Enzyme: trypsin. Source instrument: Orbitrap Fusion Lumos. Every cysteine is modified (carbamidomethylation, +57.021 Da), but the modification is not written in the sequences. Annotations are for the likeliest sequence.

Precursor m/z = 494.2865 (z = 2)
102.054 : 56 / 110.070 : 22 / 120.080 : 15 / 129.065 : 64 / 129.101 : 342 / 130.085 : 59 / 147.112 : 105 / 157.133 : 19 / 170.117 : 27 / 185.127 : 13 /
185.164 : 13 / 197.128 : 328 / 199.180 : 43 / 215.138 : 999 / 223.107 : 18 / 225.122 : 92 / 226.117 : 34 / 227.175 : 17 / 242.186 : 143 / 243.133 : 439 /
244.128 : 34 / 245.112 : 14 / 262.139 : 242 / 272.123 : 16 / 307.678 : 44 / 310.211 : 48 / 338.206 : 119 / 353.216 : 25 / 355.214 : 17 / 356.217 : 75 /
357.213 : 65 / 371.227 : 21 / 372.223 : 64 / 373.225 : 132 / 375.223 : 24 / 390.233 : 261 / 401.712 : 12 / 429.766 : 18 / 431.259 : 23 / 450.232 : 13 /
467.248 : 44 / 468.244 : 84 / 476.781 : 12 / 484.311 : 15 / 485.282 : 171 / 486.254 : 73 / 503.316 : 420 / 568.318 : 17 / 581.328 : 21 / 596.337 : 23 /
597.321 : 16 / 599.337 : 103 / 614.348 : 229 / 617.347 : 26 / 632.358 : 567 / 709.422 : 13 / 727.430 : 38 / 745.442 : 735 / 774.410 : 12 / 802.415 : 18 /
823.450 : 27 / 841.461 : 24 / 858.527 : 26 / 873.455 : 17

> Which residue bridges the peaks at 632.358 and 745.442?
The two peaks differ by 113.084; this matches leucine or isoleucine (L/I), residue mass 113.084.

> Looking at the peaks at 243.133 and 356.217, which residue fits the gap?
Subtraction gives 113.084, which matches the residue mass of leucine or isoleucine (L/I) (113.084).

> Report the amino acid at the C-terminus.
The residue is lysine (K).

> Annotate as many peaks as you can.
  102.054 a1
  129.101 y1-H2O
  130.085 y1-NH3
  147.112 y1
  199.180 int(II-CO)
  215.138 a2
  225.122 b2-H2O
  227.175 int(II)
  242.186 int(LK)
  243.133 b2
  244.128 y2-H2O
  245.112 y2-NH3
  262.139 y2
  307.678 y5-H2O++
  338.206 b3-H2O
  353.216 int(ELK-H2O)
  356.217 b3
  357.213 int(LKD)
  371.227 int(ELK)
  372.223 y3-H2O
  373.225 y6++
  390.233 y3
  429.766 y7++
  467.248 b4-H2O
  484.311 int(IELK)
  485.282 prec-H2O++
  486.254 int(ELKD)
  503.316 y4
  614.348 y5-H2O
  632.358 y5
  727.430 y6-H2O
  745.442 y6
  823.450 b7-H2O
  841.461 b7
  858.527 y7

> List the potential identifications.
EIIELKDK
Probability: 0.99
Alternative assignments: none

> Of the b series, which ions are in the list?
b2, b3 and b7.

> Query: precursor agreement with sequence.
Expected m/z 494.2897; deviation -6.4 ppm.

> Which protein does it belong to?
Uncharacterized protein (Fjoh_2287, A5FHJ8), residues 46 to 53.

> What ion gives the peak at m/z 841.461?
The identity of the m/z 841.461 peak is b7: the first 7 residues (EIIELKD), charge 1+.